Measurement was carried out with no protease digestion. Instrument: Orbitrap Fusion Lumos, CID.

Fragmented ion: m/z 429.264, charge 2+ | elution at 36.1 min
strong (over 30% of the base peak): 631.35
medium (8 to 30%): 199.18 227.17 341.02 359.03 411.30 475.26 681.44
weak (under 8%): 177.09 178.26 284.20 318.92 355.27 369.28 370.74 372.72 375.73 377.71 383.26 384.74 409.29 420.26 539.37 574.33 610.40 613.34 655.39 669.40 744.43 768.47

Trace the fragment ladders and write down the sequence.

A precursor at m/z 429.264 with charge 2+ means a neutral mass of 856.513 Da.

The y ladder begins at 19.018 (water plus a proton) and is read from the C-terminus:
y2 177.09: +158.07 = a gap, perhaps A + S, or G + T
y(n) 574.33: +397.24 = an unread stretch
y(n) 631.35: +57.02 = G
y(n) 744.43: +113.08 = L/I
How far from the last y ion to MH+? 113.09 = L/I

b series from the N-terminal end, starting value H+ (1.007):
b2 227.17: +226.16 = a mass that would fit L/I + L/I
b3 284.20: +57.03 = G
b(n) 610.40: +326.20 = an unread stretch
b(n) 681.44: +71.04 = A
b(n) 768.47: +87.03 = S
Step from the final b ion to the whole peptide (MH+ - H2O): 71.04 = A

Partial sequence: LLG[326.20 Da]ASA. Leu and Ile weigh the same, so both are written L.

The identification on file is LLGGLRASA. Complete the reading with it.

326.20: GLR, 326.207 by calculation
Whole peptide: calculated 856.513 Da, measured 856.513.

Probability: 0.99
Labelled peaks:
177.09 y2
199.18 a2
227.17 b2
284.20 b3
372.72 y8 2+
375.73 b8-H2O 2+
384.74 b8 2+
420.26 precursor-H2O 2+
574.33 y6
610.40 b6
613.34 y7-H2O
631.35 y7
681.44 b7
744.43 y8
768.47 b8